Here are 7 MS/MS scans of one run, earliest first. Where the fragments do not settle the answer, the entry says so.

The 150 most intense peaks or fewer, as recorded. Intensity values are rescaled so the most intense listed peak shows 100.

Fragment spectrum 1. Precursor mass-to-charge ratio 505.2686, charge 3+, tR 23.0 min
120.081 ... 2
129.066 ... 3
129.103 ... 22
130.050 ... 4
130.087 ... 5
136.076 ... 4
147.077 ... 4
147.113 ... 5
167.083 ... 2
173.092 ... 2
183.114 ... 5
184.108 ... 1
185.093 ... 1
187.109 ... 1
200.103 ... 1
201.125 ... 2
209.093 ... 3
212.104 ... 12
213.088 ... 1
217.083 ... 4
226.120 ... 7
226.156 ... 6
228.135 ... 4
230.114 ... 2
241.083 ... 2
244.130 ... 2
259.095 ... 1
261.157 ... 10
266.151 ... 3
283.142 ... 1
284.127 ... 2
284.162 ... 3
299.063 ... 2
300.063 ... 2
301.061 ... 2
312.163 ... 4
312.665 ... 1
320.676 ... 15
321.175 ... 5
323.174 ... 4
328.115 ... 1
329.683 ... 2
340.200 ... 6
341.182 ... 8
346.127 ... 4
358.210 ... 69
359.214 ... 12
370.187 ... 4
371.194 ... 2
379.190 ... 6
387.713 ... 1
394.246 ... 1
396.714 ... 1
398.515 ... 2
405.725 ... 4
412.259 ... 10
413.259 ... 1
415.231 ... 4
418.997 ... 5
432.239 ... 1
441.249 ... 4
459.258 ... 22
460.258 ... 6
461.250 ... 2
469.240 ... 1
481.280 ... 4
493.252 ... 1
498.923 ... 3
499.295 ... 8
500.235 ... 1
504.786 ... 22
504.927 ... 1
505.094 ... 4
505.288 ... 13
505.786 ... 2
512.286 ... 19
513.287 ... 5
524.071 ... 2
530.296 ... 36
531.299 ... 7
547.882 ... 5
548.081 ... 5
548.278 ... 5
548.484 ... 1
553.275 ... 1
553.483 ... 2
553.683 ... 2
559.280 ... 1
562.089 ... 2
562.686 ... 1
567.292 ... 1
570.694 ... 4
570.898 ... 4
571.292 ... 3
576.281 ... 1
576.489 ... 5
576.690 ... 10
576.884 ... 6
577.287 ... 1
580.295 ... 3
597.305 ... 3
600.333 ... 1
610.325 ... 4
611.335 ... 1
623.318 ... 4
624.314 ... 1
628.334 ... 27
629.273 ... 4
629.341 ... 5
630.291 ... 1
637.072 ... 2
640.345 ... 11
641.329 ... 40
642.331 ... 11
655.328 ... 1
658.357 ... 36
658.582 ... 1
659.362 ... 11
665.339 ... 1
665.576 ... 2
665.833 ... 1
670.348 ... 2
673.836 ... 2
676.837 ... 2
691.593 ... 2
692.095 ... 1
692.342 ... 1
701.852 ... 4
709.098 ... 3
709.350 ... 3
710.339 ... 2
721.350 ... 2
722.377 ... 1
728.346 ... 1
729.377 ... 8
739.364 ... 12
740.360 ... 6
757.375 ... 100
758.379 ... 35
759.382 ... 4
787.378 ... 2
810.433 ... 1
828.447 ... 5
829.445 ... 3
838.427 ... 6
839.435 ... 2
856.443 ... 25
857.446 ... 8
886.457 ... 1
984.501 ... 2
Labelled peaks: y1 = 147.113, y2 = 261.157, y3 = 358.210, y4 = 459.258, y5 = 530.296, y6 = 658.357, y6++ = 329.683, y8 = 886.457, b2 = 226.156, b4 = 412.259, b5 = 499.295, b6 = 628.334, b7 = 757.375, b7++ = 379.190, b8 = 856.443, b9 = 984.501, y1-H2O = 129.103, y1-NH3 = 130.087, y2-NH3 = 244.130, y3-H2O = 340.200, y3-NH3 = 341.182, y4-H2O = 441.249, y5-H2O = 512.286, y6-H2O = 640.345, y6-NH3 = 641.329, y6-H2O++ = 320.676, b4-H2O = 394.246, b5-H2O = 481.280, b6-H2O = 610.325, b7-H2O = 739.364, b7-H2O++ = 370.187, b8-H2O = 838.427, a7 = 729.377, a8 = 828.447, int. PS-H2O = 167.083, int. AT = 173.092, int. PN-CO = 184.108, int. PS = 185.093, int. SV = 187.109, int. QA = 200.103, int. PN = 212.104, int. SE = 217.083, int. VQ = 228.135, int. EE-H2O = 241.083, int. EE = 259.095, int. PSV-H2O = 266.151, int. PSV = 284.162, int. SEE-H2O = 328.115, int. SEE = 346.127, int. PSVS = 371.194, int. PSVSE = 500.235, y6-H2O++ iso1 = 321.175, y3 iso1 = 359.214, b4 iso1 = 413.259, y4 iso1 = 460.258, y5-H2O iso1 = 513.287, y5 iso1 = 531.299, b6 iso1 = 629.341, y6-NH3 iso1 = 642.331, y6 iso1 = 659.362, b7 iso1 = 758.379, b7 iso2 = 759.382, a8 iso1 = 829.445, b8-H2O iso1 = 839.435, b8 iso1 = 857.446
Interpretation: KPSVSEEVQATPNK
Confidence: 0.99
Modified residues: none
Formula: C64H108N18O24
Bond coverage: 11 of 13

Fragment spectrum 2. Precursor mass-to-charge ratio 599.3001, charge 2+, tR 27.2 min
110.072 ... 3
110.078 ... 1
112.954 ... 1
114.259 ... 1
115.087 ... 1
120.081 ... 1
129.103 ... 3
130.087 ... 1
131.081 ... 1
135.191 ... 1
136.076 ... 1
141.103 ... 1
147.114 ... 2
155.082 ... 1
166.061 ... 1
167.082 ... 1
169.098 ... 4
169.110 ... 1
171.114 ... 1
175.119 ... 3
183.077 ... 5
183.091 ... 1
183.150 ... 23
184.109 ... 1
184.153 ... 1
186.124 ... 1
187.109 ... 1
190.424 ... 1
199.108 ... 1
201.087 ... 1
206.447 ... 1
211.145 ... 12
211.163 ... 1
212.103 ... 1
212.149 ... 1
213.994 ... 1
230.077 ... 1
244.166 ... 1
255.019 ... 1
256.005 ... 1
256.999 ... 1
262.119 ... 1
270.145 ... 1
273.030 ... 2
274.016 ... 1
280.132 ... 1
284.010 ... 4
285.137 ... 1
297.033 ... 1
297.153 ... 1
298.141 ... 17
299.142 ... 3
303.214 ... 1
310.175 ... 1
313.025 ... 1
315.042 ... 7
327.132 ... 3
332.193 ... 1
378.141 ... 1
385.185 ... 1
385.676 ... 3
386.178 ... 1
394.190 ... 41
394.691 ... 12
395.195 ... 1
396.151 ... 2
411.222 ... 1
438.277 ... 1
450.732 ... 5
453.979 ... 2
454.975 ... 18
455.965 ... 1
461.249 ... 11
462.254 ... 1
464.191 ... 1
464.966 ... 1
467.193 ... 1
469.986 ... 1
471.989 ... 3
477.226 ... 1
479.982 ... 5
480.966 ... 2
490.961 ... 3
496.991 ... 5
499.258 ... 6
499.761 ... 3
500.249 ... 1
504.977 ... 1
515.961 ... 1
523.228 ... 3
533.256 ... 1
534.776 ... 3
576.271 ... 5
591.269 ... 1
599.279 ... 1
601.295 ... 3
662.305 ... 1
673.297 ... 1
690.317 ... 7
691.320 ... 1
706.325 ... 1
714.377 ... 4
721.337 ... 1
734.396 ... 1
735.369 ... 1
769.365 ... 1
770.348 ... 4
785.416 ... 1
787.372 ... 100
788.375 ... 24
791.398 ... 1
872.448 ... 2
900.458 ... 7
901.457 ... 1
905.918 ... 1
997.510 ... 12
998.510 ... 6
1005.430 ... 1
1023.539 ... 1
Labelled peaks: y1 = 175.119, y4 = 461.249, y5 = 576.271, y6 = 690.317, y7 = 787.372, y7++ = 394.190, y8 = 900.458, y8++ = 450.732, y9 = 997.510, y9++ = 499.258, y10++ = 534.776, b2 = 201.087, b3 = 298.141, b4 = 411.222, y6-NH3 = 673.297, y7-H2O = 769.365, y7-NH3 = 770.348, y7-H2O++ = 385.185, y7-NH3++ = 385.676, b2-H2O = 183.077, b3-H2O = 280.132, a3 = 270.145, int. AP-CO = 141.103, int. AP = 169.098, int. PL-CO = 183.150, int. PN-CO = 184.109, int. PL = 211.145, int. PN = 212.103, int. ND = 230.077, int. PND = 327.132, int. PL-CO iso1 = 184.153, int. PL iso1 = 212.149, b3 iso1 = 299.142, y7-NH3++ iso1 = 386.178, y7++ iso1 = 394.691, y7++ iso2 = 395.195, y4 iso1 = 462.254, y9++ iso1 = 499.761, y6 iso1 = 691.320, y7 iso1 = 788.375, y8 iso1 = 901.457, y9 iso1 = 998.510
Interpretation: [Acetyl]-SAPLPNDSQAR
Confidence: 0.99
Modified residues: acetylation on the N-terminus
Formula: C49H80N16O19
Bond coverage: 8 of 10

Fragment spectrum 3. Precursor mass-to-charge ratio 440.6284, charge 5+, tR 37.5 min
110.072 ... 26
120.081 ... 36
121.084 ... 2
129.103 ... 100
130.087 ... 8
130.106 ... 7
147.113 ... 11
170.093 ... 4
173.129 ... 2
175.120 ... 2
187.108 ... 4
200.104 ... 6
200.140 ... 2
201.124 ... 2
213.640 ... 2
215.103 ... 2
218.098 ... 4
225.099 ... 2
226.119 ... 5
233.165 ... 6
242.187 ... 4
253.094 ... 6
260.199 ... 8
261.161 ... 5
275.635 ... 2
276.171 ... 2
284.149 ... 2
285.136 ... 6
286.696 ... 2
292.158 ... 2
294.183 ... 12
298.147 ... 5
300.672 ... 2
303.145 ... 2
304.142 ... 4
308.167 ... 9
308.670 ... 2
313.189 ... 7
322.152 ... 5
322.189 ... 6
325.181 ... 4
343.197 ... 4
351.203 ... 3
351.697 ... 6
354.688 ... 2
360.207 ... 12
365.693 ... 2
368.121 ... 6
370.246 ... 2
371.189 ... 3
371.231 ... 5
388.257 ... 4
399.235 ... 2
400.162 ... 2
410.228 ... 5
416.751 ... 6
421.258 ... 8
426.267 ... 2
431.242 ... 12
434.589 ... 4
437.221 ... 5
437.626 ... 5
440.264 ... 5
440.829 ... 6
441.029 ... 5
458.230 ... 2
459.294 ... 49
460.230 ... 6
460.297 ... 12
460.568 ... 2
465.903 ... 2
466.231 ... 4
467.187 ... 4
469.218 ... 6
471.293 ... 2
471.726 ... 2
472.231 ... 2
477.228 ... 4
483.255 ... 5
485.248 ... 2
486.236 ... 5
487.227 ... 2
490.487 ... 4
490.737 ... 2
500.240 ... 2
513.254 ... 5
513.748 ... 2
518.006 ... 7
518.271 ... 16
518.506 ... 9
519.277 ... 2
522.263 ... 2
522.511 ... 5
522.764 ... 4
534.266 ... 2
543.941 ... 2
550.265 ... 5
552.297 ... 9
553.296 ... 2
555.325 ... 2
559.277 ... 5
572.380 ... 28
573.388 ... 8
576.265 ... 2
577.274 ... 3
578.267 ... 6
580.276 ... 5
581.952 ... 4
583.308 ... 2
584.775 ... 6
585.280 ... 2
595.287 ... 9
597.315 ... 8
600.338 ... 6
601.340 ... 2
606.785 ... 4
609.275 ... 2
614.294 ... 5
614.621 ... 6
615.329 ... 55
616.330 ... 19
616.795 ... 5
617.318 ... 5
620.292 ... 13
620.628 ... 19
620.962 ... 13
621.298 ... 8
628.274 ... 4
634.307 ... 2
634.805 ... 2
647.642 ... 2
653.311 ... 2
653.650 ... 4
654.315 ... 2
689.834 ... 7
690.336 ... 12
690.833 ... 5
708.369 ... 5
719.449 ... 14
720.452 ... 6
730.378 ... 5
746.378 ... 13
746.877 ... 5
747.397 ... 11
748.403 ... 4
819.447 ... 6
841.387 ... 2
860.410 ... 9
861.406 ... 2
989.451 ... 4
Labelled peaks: y1 = 147.113, y2 = 294.183, y3 = 431.242, y4 = 518.271, y5 = 615.329, y5++ = 308.167, y6 = 746.378, y7 = 860.410, y8 = 989.451, y9++ = 559.277, y11++ = 689.834, y11+++ = 460.230, y14+++ = 581.952, y15+++ = 620.292, y16+++ = 653.311, b2 = 242.187, b6 = 708.369, b6++ = 354.688, b12+++ = 485.248, y1-H2O = 129.103, y1-NH3 = 130.087, y2-H2O = 276.171, y5-H2O = 597.315, y9-H2O++ = 550.265, precursor-NH3^5 = 437.221, int. PSH-H2O = 304.142, int. PSH = 322.152, int. KVD = 343.197, int. DN[Deamidated]H = 368.121, int. VDN[Deamidated]H = 467.187, int. PSHF = 469.218, immonium H = 110.072, immonium F = 120.081, immonium F iso1 = 121.084, y1-H2O iso1 = 130.106, y5++ iso1 = 308.670, y11+++ iso1 = 460.568, y4 iso1 = 519.277, y5 iso1 = 616.330, y15+++ iso1 = 620.628, y15+++ iso2 = 620.962, y15+++ iso3 = 621.298, y16+++ iso1 = 653.650
Interpretation: IKVDN[Deamidated]HLFNKENMPSHFK
Confidence: 0.70
Other candidates: IKVDNHLFN[Deamidated]KENMPSHFK, probability 0.25
The fragments leave the site open.

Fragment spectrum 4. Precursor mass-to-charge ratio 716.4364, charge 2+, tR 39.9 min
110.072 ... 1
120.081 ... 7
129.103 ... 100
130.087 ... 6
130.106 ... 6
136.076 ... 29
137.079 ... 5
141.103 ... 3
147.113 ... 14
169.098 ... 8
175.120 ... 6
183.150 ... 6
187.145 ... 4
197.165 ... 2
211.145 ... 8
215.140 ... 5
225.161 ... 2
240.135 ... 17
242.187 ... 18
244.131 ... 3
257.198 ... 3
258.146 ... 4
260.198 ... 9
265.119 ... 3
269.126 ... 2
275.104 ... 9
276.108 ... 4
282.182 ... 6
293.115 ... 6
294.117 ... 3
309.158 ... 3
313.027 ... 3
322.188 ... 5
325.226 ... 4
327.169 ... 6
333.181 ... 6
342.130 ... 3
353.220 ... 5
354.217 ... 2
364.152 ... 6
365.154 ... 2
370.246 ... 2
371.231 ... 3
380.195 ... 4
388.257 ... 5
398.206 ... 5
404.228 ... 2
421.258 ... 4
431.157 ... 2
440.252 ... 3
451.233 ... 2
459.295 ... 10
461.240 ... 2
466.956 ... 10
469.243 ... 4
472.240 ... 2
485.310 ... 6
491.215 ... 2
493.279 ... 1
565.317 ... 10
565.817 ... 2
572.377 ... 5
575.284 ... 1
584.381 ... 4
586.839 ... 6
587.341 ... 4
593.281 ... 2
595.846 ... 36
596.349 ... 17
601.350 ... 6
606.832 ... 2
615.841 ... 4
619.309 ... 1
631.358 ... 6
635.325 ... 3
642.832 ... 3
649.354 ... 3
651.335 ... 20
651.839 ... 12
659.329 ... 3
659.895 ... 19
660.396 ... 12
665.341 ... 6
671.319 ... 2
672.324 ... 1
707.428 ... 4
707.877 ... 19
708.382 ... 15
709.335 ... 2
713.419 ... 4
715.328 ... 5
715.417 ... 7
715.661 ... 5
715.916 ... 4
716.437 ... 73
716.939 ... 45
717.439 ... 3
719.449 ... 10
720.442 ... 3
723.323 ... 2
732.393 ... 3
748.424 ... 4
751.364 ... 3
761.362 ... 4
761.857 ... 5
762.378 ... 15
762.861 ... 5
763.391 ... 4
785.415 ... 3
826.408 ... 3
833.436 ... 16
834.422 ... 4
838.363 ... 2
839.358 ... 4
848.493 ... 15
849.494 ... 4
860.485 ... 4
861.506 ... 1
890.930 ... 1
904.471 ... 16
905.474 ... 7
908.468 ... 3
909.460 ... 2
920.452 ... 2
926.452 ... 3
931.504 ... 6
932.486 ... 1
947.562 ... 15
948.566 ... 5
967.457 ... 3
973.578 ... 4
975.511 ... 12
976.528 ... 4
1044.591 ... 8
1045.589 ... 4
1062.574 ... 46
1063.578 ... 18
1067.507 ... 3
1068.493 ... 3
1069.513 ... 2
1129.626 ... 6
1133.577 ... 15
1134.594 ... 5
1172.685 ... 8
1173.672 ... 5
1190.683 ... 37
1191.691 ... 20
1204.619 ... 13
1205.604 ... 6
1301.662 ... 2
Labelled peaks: y1 = 147.113, y2 = 260.198, y3 = 388.257, y4 = 459.295, y5 = 572.377, y6 = 719.449, y7 = 848.493, y8 = 947.562, y10 = 1190.683, y10++ = 595.846, y11++ = 659.895, b2 = 242.187, b4 = 485.310, b5 = 584.381, b6 = 713.419, b7 = 860.485, b8 = 973.578, b10 = 1172.685, b10++ = 586.839, y1-H2O = 129.103, y1-NH3 = 130.087, y3-H2O = 370.246, y3-NH3 = 371.231, b2-NH3 = 225.161, precursor-H2O++ = 707.428, precursor++ = 716.437, int. EFLA = 461.240, int. KDVE = 472.240, int. DVEF = 491.215, immonium F = 120.081, y1-H2O iso1 = 130.106, b10++ iso1 = 587.341, y10++ iso1 = 596.349, y11++ iso1 = 660.396, precursor++ iso1 = 716.939, precursor++ iso2 = 717.439, y7 iso1 = 849.494, y8 iso1 = 948.566, y10 iso1 = 1191.691
Interpretation: LKKDVEFLAQLK
Confidence: 0.99
Modified residues: none
Formula: C67H114N16O18
Bond coverage: 10 of 11

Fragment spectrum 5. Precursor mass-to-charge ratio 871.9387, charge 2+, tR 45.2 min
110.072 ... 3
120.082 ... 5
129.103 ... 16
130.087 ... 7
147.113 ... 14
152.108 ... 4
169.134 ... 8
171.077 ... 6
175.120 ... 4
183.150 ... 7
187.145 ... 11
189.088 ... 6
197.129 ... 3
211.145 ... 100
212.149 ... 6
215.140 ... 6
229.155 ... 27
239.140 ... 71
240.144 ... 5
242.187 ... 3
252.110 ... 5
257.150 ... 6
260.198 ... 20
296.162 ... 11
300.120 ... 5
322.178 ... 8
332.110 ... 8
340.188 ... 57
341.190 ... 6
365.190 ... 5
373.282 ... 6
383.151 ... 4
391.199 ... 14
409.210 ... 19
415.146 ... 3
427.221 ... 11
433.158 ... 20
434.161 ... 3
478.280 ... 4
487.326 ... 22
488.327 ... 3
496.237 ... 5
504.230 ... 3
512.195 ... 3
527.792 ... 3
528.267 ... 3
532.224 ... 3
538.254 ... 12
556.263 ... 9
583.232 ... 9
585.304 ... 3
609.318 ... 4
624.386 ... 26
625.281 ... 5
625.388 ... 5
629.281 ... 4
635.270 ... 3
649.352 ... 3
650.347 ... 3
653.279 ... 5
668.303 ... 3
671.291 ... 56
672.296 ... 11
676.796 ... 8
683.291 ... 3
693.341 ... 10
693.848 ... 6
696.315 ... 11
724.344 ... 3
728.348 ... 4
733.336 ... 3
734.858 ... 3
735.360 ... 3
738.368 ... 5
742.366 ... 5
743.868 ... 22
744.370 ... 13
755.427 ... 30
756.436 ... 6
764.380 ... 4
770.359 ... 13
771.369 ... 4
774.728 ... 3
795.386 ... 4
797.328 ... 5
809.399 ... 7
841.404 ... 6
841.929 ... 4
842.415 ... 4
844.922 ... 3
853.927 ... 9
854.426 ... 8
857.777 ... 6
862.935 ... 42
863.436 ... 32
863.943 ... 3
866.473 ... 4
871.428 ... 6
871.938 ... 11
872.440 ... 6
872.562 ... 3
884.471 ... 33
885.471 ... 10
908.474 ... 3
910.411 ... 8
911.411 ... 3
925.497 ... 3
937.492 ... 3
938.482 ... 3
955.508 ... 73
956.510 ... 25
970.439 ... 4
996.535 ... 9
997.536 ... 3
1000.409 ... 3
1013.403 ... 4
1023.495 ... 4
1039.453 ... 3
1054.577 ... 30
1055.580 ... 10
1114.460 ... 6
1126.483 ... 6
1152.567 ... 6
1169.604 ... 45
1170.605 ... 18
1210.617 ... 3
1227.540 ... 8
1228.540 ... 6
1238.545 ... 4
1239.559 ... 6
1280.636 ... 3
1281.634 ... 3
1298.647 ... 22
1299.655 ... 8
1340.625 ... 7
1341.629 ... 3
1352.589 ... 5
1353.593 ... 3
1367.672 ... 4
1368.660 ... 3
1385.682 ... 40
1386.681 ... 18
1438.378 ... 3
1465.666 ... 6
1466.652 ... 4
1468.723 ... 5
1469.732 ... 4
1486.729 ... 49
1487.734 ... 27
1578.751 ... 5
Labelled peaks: y1 = 147.113, y2 = 260.198, y3 = 373.282, y4 = 487.326, y5 = 624.386, y6 = 755.427, y7 = 884.471, y8 = 955.508, y9 = 1054.577, y9++ = 527.792, y10 = 1169.604, y10++ = 585.304, y11 = 1298.647, y12 = 1385.682, y12++ = 693.341, y13 = 1486.729, y13++ = 743.868, b2 = 257.150, y1-H2O = 129.103, y1-NH3 = 130.087, y2-H2O = 242.187, y8-H2O = 937.492, y8-NH3 = 938.482, y11-H2O = 1280.636, y12-H2O = 1367.672, y13-H2O = 1468.723, y13-H2O++ = 734.858, y13-NH3++ = 735.360, b2-H2O = 239.140, b3-H2O = 340.188, b4-H2O = 427.221, b5-H2O = 556.263, b6-H2O = 671.291, b7-H2O = 770.359, b8-H2O = 841.404, b9-H2O = 970.439, b11-H2O = 1238.545, b12-H2O = 1352.589, b12-H2O++ = 676.796, b13-H2O = 1465.666, b13-H2O++ = 733.336, b14-H2O = 1578.751, a2 = 229.155, precursor-H2O++ = 862.935, precursor++ = 871.938, int. TS-H2O = 171.077, int. IT-CO = 187.145, int. TS = 189.088, int. IT-H2O = 197.129, int. IT = 215.140, int. HN = 252.110, int. SED = 332.110, int. MHN = 383.151, int. TSED = 433.158, int. HNIL = 478.280, int. MHNI = 496.237, int. EMHN = 512.195, immonium H = 110.072, b2-H2O iso1 = 240.144, b3-H2O iso1 = 341.190, int. TSED iso1 = 434.161, y4 iso1 = 488.327, y5 iso1 = 625.388, b6-H2O iso1 = 672.296, y12++ iso1 = 693.848, y13++ iso1 = 744.370, y6 iso1 = 756.436, b7-H2O iso1 = 771.369, precursor-H2O++ iso1 = 863.436, precursor-H2O++ iso2 = 863.943, precursor++ iso1 = 872.440, y7 iso1 = 885.471, y8 iso1 = 956.510, y9 iso1 = 1055.580, y10 iso1 = 1170.605, y11-H2O iso1 = 1281.634, y11 iso1 = 1299.655, b12-H2O iso1 = 1353.593, y12 iso1 = 1386.681, y13-H2O iso1 = 1469.732, y13 iso1 = 1487.734
Interpretation: [Acetyl]-TITSEDVAEMHNILK
Confidence: 0.99
Modified residues: acetylation on the N-terminus
Formula: C74H123N19O27S
Bond coverage: 13 of 14

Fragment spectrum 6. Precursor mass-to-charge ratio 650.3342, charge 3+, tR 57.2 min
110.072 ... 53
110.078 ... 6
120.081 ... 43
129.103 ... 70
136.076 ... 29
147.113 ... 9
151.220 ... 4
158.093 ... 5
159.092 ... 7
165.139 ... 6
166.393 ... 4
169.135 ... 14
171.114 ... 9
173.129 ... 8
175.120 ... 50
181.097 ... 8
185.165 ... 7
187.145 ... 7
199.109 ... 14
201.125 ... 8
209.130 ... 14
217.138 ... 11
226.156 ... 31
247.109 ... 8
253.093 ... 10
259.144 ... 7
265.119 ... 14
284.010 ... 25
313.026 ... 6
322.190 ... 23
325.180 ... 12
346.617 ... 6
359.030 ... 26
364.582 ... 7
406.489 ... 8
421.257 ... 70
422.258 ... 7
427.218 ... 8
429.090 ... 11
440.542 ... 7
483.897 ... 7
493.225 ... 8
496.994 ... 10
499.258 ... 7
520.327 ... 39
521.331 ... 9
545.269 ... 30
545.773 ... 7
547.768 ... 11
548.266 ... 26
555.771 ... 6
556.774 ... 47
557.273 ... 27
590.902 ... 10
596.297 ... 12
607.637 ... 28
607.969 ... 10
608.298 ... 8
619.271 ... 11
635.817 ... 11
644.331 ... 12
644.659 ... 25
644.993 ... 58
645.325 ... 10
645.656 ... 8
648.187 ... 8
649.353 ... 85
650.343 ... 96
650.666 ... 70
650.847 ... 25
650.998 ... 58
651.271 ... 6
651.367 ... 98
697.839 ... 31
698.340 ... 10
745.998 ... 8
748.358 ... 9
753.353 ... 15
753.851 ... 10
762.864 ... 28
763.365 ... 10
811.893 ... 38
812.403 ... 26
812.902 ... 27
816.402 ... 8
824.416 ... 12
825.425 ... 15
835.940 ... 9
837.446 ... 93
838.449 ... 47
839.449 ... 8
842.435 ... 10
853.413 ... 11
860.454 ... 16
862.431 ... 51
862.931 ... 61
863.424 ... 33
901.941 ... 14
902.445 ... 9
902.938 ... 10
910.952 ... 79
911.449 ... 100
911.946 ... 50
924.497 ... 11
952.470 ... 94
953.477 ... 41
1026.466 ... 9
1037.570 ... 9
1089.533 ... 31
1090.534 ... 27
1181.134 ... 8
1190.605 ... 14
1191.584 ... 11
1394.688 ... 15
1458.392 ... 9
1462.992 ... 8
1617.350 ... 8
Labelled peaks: y1 = 175.120, y3 = 421.257, y4 = 520.327, y6 = 837.446, y7 = 952.470, y8 = 1089.533, y8++ = 545.269, y11 = 1394.688, y11++ = 697.839, y13++ = 811.893, y15++ = 910.952, y15+++ = 607.637, b2 = 226.156, b8 = 860.454, b9++ = 499.258, b10++ = 556.774, y1-NH3 = 158.093, y12-H2O++ = 753.353, y14-H2O++ = 853.413, y15-H2O++ = 901.941, b2-NH3 = 209.130, b8-H2O = 842.435, b10-H2O++ = 547.768, b10-NH3++ = 548.266, precursor-H2O+++ = 644.331, precursor-NH3+++ = 644.659, int. PT-CO = 171.114, int. TV-CO = 173.129, int. PT-H2O = 181.097, int. PT = 199.109, int. TV = 201.125, int. HD = 253.093, int. PTVE = 427.218, immonium H = 110.072, immonium F = 120.081, immonium W = 159.092, y3 iso1 = 422.258, y4 iso1 = 521.331, y8++ iso1 = 545.773, b10++ iso1 = 557.273, y15+++ iso1 = 607.969, y15+++ iso2 = 608.298, y11++ iso1 = 698.340, y12-H2O++ iso1 = 753.851, y6 iso1 = 838.449, y6 iso2 = 839.449, y15-H2O++ iso1 = 902.445, y15++ iso1 = 911.449, y15++ iso2 = 911.946, y7 iso1 = 953.477, y8 iso1 = 1090.534
Interpretation: KPTVEGFTHDWMVFVR
Confidence: 0.99
Modified residues: none
Formula: C91H133N23O23S
Bond coverage: 10 of 15

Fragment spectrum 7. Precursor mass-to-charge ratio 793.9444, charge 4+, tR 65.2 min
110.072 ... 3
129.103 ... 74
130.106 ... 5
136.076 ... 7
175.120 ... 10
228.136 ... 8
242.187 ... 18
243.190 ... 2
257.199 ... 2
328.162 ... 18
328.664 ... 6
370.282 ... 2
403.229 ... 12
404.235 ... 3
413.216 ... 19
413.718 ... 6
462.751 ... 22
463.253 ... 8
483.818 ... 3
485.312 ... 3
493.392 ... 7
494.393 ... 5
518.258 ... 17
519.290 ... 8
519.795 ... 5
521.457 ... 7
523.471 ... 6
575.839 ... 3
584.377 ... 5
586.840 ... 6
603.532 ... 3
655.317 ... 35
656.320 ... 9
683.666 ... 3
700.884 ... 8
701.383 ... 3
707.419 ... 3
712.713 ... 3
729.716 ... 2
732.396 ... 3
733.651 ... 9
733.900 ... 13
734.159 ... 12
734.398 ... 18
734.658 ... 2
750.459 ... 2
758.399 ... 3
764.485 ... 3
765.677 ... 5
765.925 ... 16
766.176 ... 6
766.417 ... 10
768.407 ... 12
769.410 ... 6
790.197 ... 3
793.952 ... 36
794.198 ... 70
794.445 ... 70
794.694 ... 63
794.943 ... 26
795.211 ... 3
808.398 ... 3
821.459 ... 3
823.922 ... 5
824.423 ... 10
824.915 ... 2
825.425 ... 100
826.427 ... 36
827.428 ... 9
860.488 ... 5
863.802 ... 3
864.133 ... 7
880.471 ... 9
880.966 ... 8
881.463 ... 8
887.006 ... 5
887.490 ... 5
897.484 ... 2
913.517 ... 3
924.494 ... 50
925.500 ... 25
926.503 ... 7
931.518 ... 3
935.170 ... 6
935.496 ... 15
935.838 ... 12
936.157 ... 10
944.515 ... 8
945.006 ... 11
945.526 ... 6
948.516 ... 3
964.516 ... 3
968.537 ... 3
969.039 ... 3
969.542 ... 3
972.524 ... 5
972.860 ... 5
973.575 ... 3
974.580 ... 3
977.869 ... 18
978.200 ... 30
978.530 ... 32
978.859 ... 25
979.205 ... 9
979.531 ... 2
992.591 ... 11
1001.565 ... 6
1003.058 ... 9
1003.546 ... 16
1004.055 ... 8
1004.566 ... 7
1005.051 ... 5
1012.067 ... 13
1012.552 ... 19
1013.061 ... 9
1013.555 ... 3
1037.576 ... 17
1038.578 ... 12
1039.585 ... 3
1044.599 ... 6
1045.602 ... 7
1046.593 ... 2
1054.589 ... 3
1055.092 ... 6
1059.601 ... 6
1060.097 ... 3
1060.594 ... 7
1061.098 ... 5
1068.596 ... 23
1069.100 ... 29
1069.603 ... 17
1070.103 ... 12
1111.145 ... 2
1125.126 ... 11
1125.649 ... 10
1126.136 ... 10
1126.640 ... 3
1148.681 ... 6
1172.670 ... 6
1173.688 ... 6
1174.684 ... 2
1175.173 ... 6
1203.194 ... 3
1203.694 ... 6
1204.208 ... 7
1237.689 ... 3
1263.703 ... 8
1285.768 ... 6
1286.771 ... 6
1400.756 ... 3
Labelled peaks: y1 = 175.120, y3 = 403.229, y4 = 518.258, y5 = 655.317, y5++ = 328.162, y6 = 768.407, y7 = 825.425, y7++ = 413.216, y8 = 924.494, y8++ = 462.751, y9 = 1037.576, y9++ = 519.290, y10++ = 575.839, y11 = 1237.689, y12 = 1400.756, y12++ = 700.884, y13++ = 758.399, y14++ = 823.922, y15++ = 880.471, y16++ = 944.515, y22+++ = 863.802, y24+++ = 935.170, y25+++ = 977.869, y25++++ = 733.651, y26++++ = 765.677, b2 = 242.187, b3 = 370.282, b4 = 485.312, b5 = 584.377, b7 = 860.488, b8 = 973.575, b9 = 1044.599, b10 = 1172.670, b10++ = 586.840, b11 = 1285.768, b12++ = 707.419, b15++ = 887.006, b16++ = 968.537, b17++ = 1012.067, b18++ = 1068.596, b19++ = 1125.126, b21++ = 1203.194, y7-NH3 = 808.398, y16-H2O++ = 935.496, b17-H2O++ = 1003.058, b17-NH3++ = 1003.546, b18-H2O++ = 1059.601, int. KK = 257.199, immonium H = 110.072, immonium Y = 136.076, b2 iso1 = 243.190, y5++ iso1 = 328.664, y3 iso1 = 404.235, y7++ iso1 = 413.718, y8++ iso1 = 463.253, y9++ iso1 = 519.795, y5 iso1 = 656.320, y12++ iso1 = 701.383, y25++++ iso1 = 733.900, y26++++ iso1 = 765.925, y26++++ iso2 = 766.176, y6 iso1 = 769.410, y7 iso1 = 826.427, y7 iso2 = 827.428, y22+++ iso1 = 864.133, y15++ iso1 = 880.966, y15++ iso2 = 881.463, y8 iso1 = 925.500, y8 iso2 = 926.503, b16++ iso1 = 969.039, b16++ iso2 = 969.542, b8 iso1 = 974.580, y25+++ iso1 = 978.200, y25+++ iso2 = 978.530, y25+++ iso3 = 978.859, b17-NH3++ iso1 = 1004.055, b17-NH3++ iso2 = 1004.566, y9 iso1 = 1038.578, y9 iso2 = 1039.585, b9 iso1 = 1045.602, b18-H2O++ iso1 = 1060.097, b18-H2O++ iso2 = 1060.594, b18-H2O++ iso3 = 1061.098, b18++ iso1 = 1069.100, b18++ iso2 = 1069.603, b18++ iso3 = 1070.103, b21++ iso1 = 1203.694, b11 iso1 = 1286.771
Interpretation: LKKDVEFLAQLKLMDYSLLVGIHDVER
Confidence: 0.98
Modified residues: none
Formula: C145H238N36O41S
Bond coverage: 24 of 26

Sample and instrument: Material from Homo sapiens was analysed. Proteins were cut into peptides with trypsin. Note that fragmentation was by HCD.